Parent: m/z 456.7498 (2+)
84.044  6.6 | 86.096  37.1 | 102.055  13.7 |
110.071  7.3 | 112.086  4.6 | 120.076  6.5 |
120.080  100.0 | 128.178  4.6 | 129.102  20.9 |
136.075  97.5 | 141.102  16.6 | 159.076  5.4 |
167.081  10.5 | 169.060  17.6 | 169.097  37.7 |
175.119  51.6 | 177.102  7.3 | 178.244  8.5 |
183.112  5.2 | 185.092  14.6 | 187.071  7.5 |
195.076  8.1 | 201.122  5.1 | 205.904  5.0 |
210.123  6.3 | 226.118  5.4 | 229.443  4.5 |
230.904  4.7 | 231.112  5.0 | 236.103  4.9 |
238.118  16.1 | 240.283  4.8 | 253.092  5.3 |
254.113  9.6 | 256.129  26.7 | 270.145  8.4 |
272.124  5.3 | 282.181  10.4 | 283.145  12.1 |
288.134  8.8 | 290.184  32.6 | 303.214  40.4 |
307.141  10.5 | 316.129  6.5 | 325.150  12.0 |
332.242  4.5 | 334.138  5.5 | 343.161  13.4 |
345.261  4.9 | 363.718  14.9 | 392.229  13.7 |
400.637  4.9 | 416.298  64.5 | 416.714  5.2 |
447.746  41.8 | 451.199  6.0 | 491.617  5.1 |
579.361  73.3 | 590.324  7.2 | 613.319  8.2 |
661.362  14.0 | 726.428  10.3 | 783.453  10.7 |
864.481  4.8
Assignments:
- 175.119: y1 +R
- 303.214: y2 +K
- 416.298: y3 +L
- 579.361: y4 +Y
- 290.184: y4^2
- 726.428: y5 +F
- 363.718: y5^2
- 783.453: y6 +G
- 392.229: y6^2
- 187.071: b2 +EG
- 334.138: b3 +F
- 169.060: b2-18
- 316.129: b3-18
- 102.055: a1
- 159.076: a2
- 447.746: prec-18^2
- 84.044: immonium E-18
- 86.096: immonium L/I
- 112.086: immonium R-17
- 120.080: immonium F
- 136.075: immonium Y
Putative peptide: EGFYLKR
Confidence: near certain, 99%
Not ruled out: none
Modifications: none
Molecular formula: C43H65N11O11
Monoisotopic mass: 911.4865 Da
Mass error: -1.6 ppm
Bonds covered: 6 of 6

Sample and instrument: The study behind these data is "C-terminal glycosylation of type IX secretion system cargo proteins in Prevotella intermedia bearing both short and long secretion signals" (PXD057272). Organism of origin: Prevotella intermedia ATCC 25611 = DSM 20706. Protease for the digest: trypsin. Measurements were performed with Orbitrap Fusion Lumos as the instrument.